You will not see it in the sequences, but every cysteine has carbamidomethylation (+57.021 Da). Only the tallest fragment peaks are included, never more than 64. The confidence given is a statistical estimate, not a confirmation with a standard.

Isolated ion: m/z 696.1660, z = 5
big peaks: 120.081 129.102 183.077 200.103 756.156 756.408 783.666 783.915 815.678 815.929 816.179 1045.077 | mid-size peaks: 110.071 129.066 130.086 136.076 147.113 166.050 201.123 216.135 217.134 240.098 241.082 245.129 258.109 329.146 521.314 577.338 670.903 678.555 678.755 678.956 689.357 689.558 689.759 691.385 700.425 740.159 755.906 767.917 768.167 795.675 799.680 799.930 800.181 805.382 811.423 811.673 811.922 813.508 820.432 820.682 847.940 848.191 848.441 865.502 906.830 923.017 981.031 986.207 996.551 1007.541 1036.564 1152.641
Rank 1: AQEQGVM[+15.9949]HYISKPFDLFELRDVVRDLLNK
Match confidence: 0.90
Also possible: -
Monoisotopic mass: 3475.7922 Da; Backbone bonds with an ion: 10 of 28; Measured neutral mass: 3475.794 Da; Stretches of unproven order: A1-Q2, G5-I10, S11-K12, L16-E18, L19-N28
Labelled peaks: 1045.077 -> y17²⁺ | 129.102 -> y1-H2O | 200.103 -> b2 | 183.077 -> b2-NH3 | 120.081 -> immonium F | 136.076 -> immonium Y | 923.017 -> y15²⁺ | 996.551 -> y16²⁺ | 147.113 -> y1 | 670.903 -> y11²⁺ | 865.502 -> y14²⁺ | 1036.564 -> y17-NH3²⁺ | 1007.541 -> y25³⁺ | 329.146 -> b3 | 1152.641 -> y19²⁺ | 110.071 -> immonium H | 130.086 -> y1-NH3 | 577.338 -> y14³⁺

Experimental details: Protein cleavage by trypsin. Fragment spectra were generated by HCD and measured on Orbitrap Exploris 480.